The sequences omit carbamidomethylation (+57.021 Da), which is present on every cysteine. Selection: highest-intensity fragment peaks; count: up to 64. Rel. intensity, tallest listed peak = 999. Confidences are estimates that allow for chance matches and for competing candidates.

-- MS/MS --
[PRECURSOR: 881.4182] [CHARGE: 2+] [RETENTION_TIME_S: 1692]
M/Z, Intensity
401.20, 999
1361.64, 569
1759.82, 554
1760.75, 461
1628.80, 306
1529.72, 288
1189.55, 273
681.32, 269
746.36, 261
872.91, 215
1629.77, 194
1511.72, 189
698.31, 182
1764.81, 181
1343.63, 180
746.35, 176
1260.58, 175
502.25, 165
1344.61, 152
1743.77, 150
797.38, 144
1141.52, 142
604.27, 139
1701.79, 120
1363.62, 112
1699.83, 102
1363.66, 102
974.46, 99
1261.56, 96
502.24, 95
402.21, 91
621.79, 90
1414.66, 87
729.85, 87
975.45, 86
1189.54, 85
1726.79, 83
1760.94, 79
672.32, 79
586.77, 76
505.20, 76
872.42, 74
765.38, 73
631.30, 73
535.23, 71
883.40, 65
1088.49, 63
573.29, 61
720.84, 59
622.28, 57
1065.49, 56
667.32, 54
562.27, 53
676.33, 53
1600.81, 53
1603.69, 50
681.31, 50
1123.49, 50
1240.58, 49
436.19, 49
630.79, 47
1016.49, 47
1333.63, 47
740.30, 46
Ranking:
1) RGTVM[Oxidation]NAPMNTATPAVN[Deamidated] - 98%
Theoretical neutral mass: 1760.8186 Da | Explained intensity: 54% | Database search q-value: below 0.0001 | Precursor neutral mass: 1760.822 Da
Peak identities: [(401.20, "y4"), (502.25, "y5"), (573.29, "y6"), (586.77, "b11-NH3++"), (621.79, "b12-H2O++"), (622.28, "b12-NH3++"), (630.79, "b12++"), (672.32, "b13-H2O++"), (681.32, "b13++"), (720.84, "b14-H2O++"), (729.85, "b14++"), (746.36, "b7"), (765.38, "b15++"), (872.42, "parent-H2O++"), (872.91, "parent-NH3++"), (974.46, "b9"), (1016.49, "y10"), (1088.49, "b10"), (1189.55, "b11"), (1260.58, "b12"), (1333.63, "a13"), (1343.63, "b13-H2O"), (1344.61, "b13-NH3"), (1361.64, "b13"), (1511.72, "b15-H2O"), (1529.72, "b15"), (1628.80, "b16")]

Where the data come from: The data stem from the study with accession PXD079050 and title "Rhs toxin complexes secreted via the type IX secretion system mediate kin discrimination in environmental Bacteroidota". The analysed material came from Chryseobacterium nematophagum. Conditions of this sample: material: culture supernatant (secreted proteins); genotype: wild type; time: overnight culture; extract: TCA precipitation. The protein sample was treated with trypsin for digestion. The experiment used timsTOF HT as its mass spectrometer.